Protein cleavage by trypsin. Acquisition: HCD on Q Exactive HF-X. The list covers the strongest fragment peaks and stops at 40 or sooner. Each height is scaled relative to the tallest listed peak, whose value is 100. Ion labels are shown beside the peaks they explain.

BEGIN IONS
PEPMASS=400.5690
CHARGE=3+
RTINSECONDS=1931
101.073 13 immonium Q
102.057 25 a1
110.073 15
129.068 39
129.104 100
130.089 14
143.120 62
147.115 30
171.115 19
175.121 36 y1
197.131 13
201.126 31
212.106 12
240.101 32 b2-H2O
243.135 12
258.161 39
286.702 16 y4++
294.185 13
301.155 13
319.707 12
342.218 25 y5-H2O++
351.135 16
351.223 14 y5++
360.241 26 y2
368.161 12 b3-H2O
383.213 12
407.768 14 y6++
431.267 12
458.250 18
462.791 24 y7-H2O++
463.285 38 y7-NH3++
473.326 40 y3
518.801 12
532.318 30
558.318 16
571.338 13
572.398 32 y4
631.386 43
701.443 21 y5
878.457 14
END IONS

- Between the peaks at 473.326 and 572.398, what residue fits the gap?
  The match is valine (V): gap 99.072, residue mass 99.068.

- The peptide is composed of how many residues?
  Residues: 9.

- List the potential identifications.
  EQQLEVIK(cam)R
Match confidence: good, 90%

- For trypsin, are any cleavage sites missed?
  None present.